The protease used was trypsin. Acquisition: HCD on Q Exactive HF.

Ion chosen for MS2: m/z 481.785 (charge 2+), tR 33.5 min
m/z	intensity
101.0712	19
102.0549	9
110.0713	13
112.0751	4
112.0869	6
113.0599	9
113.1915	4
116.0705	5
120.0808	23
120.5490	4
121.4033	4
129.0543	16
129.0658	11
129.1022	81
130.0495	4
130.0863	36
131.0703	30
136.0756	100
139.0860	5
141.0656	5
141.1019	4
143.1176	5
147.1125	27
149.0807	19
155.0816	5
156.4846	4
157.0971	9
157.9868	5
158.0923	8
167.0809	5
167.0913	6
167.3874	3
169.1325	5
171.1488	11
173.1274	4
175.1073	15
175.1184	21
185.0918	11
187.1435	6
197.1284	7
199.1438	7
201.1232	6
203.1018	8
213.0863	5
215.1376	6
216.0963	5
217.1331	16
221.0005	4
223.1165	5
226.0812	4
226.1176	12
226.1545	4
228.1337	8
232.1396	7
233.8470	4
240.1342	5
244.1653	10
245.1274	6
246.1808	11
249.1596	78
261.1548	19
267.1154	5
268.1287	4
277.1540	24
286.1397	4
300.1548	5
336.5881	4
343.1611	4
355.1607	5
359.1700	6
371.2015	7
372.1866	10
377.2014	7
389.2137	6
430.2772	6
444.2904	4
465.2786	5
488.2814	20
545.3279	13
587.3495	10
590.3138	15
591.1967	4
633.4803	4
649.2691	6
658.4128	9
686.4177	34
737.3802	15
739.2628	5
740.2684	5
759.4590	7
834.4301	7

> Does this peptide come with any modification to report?
No modification to report.

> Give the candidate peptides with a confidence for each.
YIVVVQNK
Confidence: 99%

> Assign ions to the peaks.
m/z 147.1125: y1 +K
m/z 261.1548: y2 +N
m/z 389.2137: y3 +Q
m/z 488.2814: y4 +V
m/z 587.3495: y5 +V
m/z 686.4177: y6 +V
m/z 277.1540: b2 +YI
m/z 129.1022: y1-H2O
m/z 130.0863: y1-NH3
m/z 371.2015: y3-H2O
m/z 372.1866: y3-NH3
m/z 249.1596: a2
m/z 101.0712: imm. Q
m/z 136.0756: imm. Y

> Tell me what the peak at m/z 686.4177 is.
m/z 686.4177, ion y6, the last 6 residues (VVVQNK), charge 1+.

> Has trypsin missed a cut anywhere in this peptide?
Missed cleavages: none.